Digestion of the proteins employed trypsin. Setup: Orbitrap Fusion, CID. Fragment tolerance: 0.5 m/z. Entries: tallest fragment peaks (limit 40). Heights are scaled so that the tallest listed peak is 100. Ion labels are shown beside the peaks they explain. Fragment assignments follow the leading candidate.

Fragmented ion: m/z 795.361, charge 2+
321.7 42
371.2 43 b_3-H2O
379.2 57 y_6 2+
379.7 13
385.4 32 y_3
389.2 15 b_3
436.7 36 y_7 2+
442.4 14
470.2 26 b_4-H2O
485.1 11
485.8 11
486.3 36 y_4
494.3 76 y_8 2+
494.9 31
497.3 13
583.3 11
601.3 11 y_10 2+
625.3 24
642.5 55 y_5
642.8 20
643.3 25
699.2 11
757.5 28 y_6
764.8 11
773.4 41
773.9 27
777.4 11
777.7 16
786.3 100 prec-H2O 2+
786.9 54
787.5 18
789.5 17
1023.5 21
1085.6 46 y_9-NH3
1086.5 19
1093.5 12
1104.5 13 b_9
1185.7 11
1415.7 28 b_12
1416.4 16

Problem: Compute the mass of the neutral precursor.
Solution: Neutral mass = 2 × (m/z − 1.00728) = 1588.707 Da.

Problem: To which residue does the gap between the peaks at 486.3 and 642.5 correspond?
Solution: The gap is 156.2, which matches arginine (R), residue mass 156.1.

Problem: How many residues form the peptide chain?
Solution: Peptide length = 13 residues.

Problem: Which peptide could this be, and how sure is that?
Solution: [Acetyl]-MNTVDDDDRTPLR (99%)